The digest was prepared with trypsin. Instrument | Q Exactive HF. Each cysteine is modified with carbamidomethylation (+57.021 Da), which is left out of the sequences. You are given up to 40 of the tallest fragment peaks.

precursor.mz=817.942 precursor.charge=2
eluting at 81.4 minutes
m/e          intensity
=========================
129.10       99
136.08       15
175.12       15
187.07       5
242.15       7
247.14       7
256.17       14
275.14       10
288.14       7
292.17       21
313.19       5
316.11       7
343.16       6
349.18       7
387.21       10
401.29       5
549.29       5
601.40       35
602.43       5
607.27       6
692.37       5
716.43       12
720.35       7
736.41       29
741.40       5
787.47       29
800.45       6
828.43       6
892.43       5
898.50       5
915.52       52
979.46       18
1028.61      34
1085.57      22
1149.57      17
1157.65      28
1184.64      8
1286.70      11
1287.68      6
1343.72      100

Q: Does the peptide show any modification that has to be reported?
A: Negative.

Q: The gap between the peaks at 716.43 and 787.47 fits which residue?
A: A gap of 71.04 fits alanine (A), residue mass 71.04.

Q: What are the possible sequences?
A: YKGEEIQADSLLLR
Match confidence: almost certain

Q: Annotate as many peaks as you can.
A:
136.08: imm(Y)
175.12: y1+
187.07: internal-GE
242.15: internal-IQ
275.14: b2-NH3+
292.17: b2+
313.19: internal-IQA
316.11: internal-GEE
401.29: y3+
601.40: y5+
607.27: b5+
716.43: y6+
720.35: b6+
736.41: y13++
787.47: y7+
898.50: y8-NH3+
915.52: y8+
1028.61: y9+
1157.65: y10+
1286.70: y11+
1343.72: y12+
Looks chimeric with: VGVMVGISSGANVAM(+15.99)AR/2 at m/z 817.92, with b3+ 256.17, b4+ 387.21, y9+ 892.43, y10+ 979.46, y12+ 1149.57